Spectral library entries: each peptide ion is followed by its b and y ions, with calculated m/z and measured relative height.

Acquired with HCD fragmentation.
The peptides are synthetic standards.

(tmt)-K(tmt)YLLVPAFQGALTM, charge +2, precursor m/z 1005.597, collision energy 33
150.06 20 y1
251.11 140 y2
364.19 20 y3
587.43 80 b1
620.31 30 y6
622.41 380 b7^2
695.95 270 b8^2
750.49 60 b2
759.98 370 b9^2
767.38 20 y7
788.49 819 b10^2
824.01 659 b11^2
863.58 160 b3
880.55 140 b12^2
931.07 40 b13^2
935.47 80 y9
976.66 450 b4
1075.73 999 b5
1243.82 100 b7
1390.89 70 b8
1518.94 30 b9
1575.97 10 b10
1647.00 20 b11

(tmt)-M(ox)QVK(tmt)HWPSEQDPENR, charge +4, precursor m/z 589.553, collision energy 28
175.12 40 y1
258.13 70 y4^2
289.16 150 y2
315.65 10 y5^2
366.89 310 b5^3
379.68 20 y6^2
428.91 629 b6^3
461.27 120 b7^3
481.30 90 b4^2
490.28 110 b8^3
515.26 849 y4
533.29 190 b9^3
536.24 689 y9^2
549.83 869 b5^2
575.98 210 b10^3
614.32 999 b11^3
629.28 170 y10^2
630.28 160 y5
642.87 579 b6^2
689.68 130 b13^3
734.91 20 b8^2
758.34 110 y6
799.43 30 b9^2
887.39 70 y7
920.97 20 b11^2
974.42 70 y8
1071.47 290 y9

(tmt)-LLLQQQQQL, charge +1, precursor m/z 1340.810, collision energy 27
260.16 20 y2
343.25 250 b1
388.22 30 y3
456.34 509 b2
516.28 50 y4
569.42 719 b3
644.34 70 y5
697.48 999 b4
772.39 90 y6
825.54 879 b5
885.48 90 y7
953.60 939 b6
998.56 110 y8
1081.66 799 b7
1209.72 799 b8

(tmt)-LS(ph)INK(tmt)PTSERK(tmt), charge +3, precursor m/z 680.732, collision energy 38
266.69 470 y2^2
331.21 120 y3^2
343.25 889 b1
374.73 120 y4^2
376.28 999 y1
425.25 50 y5^2
473.78 609 y6^2
510.25 70 b2
532.38 200 y2
547.82 90 b5^2
652.41 300 y7^2
709.43 360 y8^2
748.45 60 y4
765.97 509 y9^2
849.50 60 y5
946.55 250 y6

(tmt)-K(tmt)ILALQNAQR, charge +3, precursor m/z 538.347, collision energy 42
175.12 609 y1
294.22 599 b1^2
303.18 70 y2
350.76 460 b2^2
374.21 100 y3
407.30 739 b3^2
442.82 999 b4^2
488.26 120 y4
499.36 440 b5^2
563.39 290 b6^2
587.43 140 b1
616.32 130 y5
620.41 130 b7^2
655.93 20 b8^2
700.51 70 b2
800.44 220 y7
813.60 70 b3
884.63 90 b4
913.52 170 y8
997.72 30 b5
1026.61 130 y9
1125.78 10 b6

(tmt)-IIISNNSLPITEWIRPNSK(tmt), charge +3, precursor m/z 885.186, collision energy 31
343.25 10 b1
456.34 10 b2
785.45 10 y11^2
885.51 999 y13^2
1043.07 20 y16^2
1084.66 10 b8
1099.61 20 y17^2
1156.15 20 y18^2